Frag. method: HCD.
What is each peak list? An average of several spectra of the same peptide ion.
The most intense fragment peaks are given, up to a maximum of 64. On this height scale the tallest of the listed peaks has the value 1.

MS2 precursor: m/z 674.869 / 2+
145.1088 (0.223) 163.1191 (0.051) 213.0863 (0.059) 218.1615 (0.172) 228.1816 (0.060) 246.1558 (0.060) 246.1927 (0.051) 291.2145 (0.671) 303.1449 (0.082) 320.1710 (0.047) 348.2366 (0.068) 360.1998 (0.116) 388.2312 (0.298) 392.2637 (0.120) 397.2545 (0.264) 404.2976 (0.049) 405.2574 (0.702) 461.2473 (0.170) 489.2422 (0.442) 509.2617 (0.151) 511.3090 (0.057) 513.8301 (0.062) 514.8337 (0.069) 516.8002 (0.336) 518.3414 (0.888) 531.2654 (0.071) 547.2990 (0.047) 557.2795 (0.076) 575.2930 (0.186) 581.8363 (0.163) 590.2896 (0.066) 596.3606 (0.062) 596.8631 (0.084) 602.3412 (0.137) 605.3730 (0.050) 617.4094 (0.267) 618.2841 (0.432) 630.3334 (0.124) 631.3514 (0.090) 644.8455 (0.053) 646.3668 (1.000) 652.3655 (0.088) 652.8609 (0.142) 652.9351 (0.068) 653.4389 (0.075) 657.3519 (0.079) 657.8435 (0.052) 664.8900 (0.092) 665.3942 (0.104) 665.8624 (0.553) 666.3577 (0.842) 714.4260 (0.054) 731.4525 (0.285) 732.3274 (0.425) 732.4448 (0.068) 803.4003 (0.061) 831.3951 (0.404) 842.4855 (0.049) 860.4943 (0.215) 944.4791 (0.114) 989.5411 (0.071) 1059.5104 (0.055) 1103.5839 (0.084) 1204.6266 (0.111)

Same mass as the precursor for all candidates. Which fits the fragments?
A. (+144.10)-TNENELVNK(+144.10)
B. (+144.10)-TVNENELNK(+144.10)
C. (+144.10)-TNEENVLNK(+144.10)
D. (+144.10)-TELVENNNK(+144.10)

The answer is C.

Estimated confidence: 0.99
Fragment annotation:
145.1088 whole tag
218.1615 a1
246.1558 b1
291.2145 y1
360.1998 b2
388.2312 y2-17
405.2574 y2
461.2473 a3
489.2422 b3
518.3414 y3
590.2896 a4
617.4094 y4
618.2841 b4
665.8624 prec-18(2+)
666.3577 prec-17(2+)
714.4260 y5-17
731.4525 y5
732.3274 b5
732.4448 y5 isotope
803.4003 a6
831.3951 b6
842.4855 y6-18
860.4943 y6
944.4791 b7
989.5411 y7
1103.5839 y8